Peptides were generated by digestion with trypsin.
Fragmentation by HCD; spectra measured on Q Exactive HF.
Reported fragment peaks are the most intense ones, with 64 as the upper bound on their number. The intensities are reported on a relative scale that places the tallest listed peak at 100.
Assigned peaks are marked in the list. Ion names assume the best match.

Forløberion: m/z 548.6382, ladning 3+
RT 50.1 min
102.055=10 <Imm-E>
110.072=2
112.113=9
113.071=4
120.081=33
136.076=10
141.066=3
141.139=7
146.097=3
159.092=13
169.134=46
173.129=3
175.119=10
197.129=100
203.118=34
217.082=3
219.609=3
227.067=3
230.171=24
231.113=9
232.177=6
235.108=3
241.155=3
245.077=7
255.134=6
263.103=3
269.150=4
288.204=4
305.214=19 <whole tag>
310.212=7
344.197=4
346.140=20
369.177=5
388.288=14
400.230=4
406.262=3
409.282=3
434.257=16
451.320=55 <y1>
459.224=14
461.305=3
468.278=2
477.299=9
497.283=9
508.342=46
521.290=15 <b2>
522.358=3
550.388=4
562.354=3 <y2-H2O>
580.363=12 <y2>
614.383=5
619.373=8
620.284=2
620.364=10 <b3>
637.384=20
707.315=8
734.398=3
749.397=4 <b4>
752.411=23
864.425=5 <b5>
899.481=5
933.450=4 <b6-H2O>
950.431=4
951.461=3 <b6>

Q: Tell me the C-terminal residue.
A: Lysine, symbol K.

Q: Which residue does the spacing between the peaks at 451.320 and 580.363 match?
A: The spacing comes out at 129.043. That corresponds to glutamate (E), residue mass 129.043.

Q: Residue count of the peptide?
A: 9 amino acid residues.

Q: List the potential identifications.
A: [TMTpro]-SEVEDSLEK[TMTpro]
Assignment confidence: 98%
Competing matches: none close

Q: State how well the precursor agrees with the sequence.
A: Theoretical m/z = 548.6376, thus error = +1.0 ppm.